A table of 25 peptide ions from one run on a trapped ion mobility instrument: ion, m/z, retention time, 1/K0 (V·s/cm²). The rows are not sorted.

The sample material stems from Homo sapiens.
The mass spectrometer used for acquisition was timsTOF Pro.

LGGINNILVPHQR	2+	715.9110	50.2	1.050
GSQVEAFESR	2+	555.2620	29.5	0.877
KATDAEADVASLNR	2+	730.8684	31.8	0.995
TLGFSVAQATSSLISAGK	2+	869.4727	80.9	1.168
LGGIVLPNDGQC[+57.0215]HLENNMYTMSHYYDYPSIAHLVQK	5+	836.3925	81.7	1.029
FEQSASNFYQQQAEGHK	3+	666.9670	35.4	0.900
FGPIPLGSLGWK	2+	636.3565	84.2	0.941
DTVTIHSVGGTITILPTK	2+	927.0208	66.8	1.180
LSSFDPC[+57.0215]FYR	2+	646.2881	58.5	0.947
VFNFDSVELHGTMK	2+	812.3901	60.4	1.097
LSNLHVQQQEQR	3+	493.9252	21.5	0.768
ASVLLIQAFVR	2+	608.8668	83.4	0.919
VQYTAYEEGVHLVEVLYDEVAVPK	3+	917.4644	107.5	1.001
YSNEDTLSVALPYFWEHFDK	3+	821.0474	95.6	0.940
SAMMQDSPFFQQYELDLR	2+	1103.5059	86.6	1.237
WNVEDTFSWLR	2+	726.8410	93.2	0.980
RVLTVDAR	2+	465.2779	20.1	0.837
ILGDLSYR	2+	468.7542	45.9	0.833
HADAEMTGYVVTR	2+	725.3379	34.9	0.997
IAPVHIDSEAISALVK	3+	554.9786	70.6	0.855
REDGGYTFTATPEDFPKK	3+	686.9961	44.5	0.958
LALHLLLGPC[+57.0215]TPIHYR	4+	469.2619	67.9	0.842
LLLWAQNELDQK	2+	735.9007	69.6	1.035
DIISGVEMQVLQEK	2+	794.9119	82.0	1.067
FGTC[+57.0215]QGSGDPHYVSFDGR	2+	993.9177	44.1	1.130